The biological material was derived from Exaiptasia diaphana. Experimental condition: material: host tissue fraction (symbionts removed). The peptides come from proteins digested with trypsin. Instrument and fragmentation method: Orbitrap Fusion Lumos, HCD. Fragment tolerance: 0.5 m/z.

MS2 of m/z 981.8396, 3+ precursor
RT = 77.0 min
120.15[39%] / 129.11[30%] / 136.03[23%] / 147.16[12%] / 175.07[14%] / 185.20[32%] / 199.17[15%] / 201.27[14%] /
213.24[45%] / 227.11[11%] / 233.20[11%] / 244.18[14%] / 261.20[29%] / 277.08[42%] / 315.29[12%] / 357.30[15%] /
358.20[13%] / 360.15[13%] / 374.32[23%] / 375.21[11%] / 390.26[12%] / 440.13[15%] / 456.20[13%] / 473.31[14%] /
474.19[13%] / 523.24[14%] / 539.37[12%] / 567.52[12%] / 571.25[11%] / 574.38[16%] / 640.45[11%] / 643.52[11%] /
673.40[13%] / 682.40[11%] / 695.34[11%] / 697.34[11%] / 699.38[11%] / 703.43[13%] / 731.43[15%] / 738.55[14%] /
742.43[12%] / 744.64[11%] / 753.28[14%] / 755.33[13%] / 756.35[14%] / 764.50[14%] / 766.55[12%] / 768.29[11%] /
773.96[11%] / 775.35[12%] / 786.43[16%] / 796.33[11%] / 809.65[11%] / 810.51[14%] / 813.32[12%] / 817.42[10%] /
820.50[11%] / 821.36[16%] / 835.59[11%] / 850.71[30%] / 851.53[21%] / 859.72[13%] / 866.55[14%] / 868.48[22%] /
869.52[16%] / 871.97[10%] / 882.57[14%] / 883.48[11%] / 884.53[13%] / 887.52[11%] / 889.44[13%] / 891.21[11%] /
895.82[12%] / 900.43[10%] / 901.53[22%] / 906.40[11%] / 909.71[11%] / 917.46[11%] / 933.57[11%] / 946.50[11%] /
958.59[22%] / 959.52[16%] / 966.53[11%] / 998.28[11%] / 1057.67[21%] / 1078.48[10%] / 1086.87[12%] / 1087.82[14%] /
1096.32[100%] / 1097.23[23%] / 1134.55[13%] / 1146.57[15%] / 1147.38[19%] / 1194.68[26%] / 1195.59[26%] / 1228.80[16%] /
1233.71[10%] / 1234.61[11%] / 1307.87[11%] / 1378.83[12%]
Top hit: VLFEYTPENDDELALHVGDIVTVLNK (very strong)
Molecular formula: C133H207N31O44
Theoretical neutral mass: 2942.4913 Da
Bond coverage: 17 of 25
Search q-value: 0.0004
Source protein: SH3 domain-containing protein (A0A913WQF3)
Location: 262-287
Protein's organism: Exaiptasia diaphana
Order not fixed by the main ion series: V1-L2, F3-Y5, P7-D10, D11-L13
Annotated peaks:
1096.32 y(20)(2+)
213.24 b(2)
120.15 Imm-F
185.20 a(2)
129.11 y(1)-H2O
261.20 y(2)
1194.68 y(11)
136.03 Imm-Y
374.32 y(3)
868.48 y(16)(2+)
958.59 y(9)
901.53 y(8)
1057.67 y(10)
786.43 y(7)
574.38 y(5)
959.52 y(9) iso1
1146.57 y(21)(2+)
244.18 y(2)-NH3
473.31 y(4)
884.53 y(8)-NH3
673.40 y(6)
1378.83 y(13)
147.16 y(1)
1307.87 y(12)